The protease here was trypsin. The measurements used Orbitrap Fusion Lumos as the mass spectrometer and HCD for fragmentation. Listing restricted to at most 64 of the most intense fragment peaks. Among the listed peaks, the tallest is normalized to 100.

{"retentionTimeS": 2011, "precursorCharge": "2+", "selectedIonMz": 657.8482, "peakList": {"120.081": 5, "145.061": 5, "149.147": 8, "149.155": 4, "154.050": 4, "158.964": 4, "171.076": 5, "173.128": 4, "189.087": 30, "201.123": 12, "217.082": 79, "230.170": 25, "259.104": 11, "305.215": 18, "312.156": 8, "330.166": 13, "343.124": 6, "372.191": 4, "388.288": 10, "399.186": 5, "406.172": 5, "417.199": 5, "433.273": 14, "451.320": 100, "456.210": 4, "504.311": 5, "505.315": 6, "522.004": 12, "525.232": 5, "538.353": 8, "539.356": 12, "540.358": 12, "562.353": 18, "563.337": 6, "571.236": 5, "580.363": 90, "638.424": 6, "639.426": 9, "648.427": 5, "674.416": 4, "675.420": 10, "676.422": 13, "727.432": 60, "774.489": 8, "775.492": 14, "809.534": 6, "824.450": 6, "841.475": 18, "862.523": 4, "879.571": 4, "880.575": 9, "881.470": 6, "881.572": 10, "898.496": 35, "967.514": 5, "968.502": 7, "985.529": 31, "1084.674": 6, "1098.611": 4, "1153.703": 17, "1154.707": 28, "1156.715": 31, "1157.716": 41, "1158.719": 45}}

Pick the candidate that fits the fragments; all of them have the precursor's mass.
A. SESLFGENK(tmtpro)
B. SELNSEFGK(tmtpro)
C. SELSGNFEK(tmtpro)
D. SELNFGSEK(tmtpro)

Option C. The number of matched b and y ions is 5 for A, 5 for B, 10 for C and 6 for D.

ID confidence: confident, 99%
Peak annotations:
120.08 F immonium
145.06 internal SG
173.13 internal LS-CO
189.09 a(2)
201.12 internal LS
217.08 b(2)
259.10 internal SGN
305.22 cleaved tag
312.16 b(3)-H2O
330.17 b(3)
372.19 internal LSGN
399.19 b(4)-H2O
406.17 internal SGNF
417.20 b(4)
451.32 y(1)
456.21 b(5)-H2O
562.35 y(2)-H2O
563.34 y(2)-NH3
571.24 b(6)-NH3
580.36 y(2)
727.43 y(3)
824.45 y(4)-NH3
841.48 y(4)
881.47 y(5)-NH3
898.50 y(5)
967.51 y(6)-H2O
968.50 y(6)-NH3
985.53 y(6)
1098.61 y(7)